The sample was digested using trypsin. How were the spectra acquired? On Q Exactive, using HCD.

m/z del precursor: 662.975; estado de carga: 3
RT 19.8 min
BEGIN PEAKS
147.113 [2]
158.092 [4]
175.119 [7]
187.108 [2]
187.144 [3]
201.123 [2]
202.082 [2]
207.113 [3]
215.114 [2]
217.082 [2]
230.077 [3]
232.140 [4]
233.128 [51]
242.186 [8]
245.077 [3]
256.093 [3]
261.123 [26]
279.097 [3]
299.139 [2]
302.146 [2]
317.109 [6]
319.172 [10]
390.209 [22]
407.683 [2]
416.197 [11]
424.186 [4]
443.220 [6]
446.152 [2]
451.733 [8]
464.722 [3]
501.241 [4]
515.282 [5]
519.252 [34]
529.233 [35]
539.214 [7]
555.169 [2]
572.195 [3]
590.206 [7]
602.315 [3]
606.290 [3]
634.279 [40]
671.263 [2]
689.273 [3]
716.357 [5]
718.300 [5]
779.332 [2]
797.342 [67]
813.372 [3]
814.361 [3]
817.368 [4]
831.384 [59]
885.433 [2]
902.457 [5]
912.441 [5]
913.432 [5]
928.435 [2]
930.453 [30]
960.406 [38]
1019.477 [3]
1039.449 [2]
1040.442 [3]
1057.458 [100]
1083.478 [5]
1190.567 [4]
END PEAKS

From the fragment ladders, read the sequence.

Since the precursor at m/z 662.975 has charge 3+, its neutral mass is 1985.903 Da.

y fragments, read from the C-terminus, starting with one water and one proton (19.018):
y1 175.119: +156.101 = R
y2 232.140: +57.021 = G
y3 319.172: +87.032 = S
y4 390.209: +71.037 = A
y5 519.252: +129.043 = E
y6 634.279: +115.027 = D
y7 797.342: +163.063 = Y
y8 960.406: +163.064 = Y
y9 1057.458: +97.052 = P
MH+ exceeds the last y ion by 929.45, corresponding to a stretch of undetermined residues

For the b series, read from the N-terminus and start from a proton (1.007):
b2 242.186: +241.179 = tentatively K + L/I, order unknown
b 515.282: +273.096 = tentatively C(+57.02) + L/I, or S + W, order unknown
b 602.315: +87.033 = S
b 716.357: +114.042 = N
b 831.384: +115.027 = D
b 930.453: +99.069 = V
b 1190.567: +260.114 = tentatively L/I + M(+15.99), or P + Y, order unknown

Partial sequence: [241.179 Da][273.096 Da]SNDVPYYDEASGR.

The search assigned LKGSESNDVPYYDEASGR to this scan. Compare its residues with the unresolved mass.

- LK: calculated 241.179, observed 241.179
- GSE: calculated 273.096, observed 273.096
The peptide's calculated mass is 1985.897 Da.

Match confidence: near certain, 99%
Identified fragments: 1057.458 y9+ | 797.342 y7+ | 831.384 b8+ | 233.128 internal PY-CO | 634.279 y6+ | 960.406 y8+ | 529.233 y9++ | 519.252 y5+ | 930.453 b9+ | 261.123 internal PY | 390.209 y4+ | 416.197 b8++ | 319.172 y3+ | 242.186 b2+ | 175.119 y1+ | 539.214 internal PYYD | 317.109 internal SND | 913.432 b9-NH3+ | 902.457 a9+ | 716.357 b7+ | 515.282 b5+ | 912.441 b9-H2O+ | 232.140 y2+ | 501.241 y5-H2O+ | 424.186 internal PYY | 1190.567 b11+ | 158.092 y1-NH3+ | 813.372 b8-H2O+ | 279.097 internal YD | 602.315 b6+ | 814.361 b8-NH3+ | 230.077 internal ND | 245.077 internal DE | 1039.449 y9-H2O+ | 202.082 internal SN | 407.683 b8-NH3++ | 217.082 internal SE | 215.114 y2-NH3+ | 302.146 y3-NH3+ | 779.332 y7-H2O+ | 446.152 internal ESND